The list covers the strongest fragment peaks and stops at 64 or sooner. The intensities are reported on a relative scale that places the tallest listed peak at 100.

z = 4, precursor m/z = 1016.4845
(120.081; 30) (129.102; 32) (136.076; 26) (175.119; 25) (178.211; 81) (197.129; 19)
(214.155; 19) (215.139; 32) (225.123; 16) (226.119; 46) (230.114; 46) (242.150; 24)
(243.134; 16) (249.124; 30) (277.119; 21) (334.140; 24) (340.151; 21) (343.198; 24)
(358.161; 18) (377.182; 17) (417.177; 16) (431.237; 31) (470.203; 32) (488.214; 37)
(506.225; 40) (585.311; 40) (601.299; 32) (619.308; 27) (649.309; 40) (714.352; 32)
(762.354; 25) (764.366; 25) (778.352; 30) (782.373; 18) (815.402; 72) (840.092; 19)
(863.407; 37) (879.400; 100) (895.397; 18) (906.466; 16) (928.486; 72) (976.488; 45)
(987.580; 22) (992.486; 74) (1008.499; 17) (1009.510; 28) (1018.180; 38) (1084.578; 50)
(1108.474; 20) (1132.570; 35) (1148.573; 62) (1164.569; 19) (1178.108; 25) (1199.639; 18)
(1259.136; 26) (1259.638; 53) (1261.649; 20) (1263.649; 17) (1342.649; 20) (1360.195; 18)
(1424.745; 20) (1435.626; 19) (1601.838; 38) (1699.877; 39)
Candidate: no reliable match
Measured neutral mass: 4061.909 Da

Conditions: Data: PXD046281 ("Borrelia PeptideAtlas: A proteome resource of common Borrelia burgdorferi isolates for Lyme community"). Derived from Borreliella burgdorferi. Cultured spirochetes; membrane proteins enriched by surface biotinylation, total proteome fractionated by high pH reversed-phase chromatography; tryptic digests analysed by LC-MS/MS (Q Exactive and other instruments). Experimental condition: run type: fraction series; strain: B31-5A4; extract: total proteome, high pH reversed-phase fractionation; fraction: fraction 8.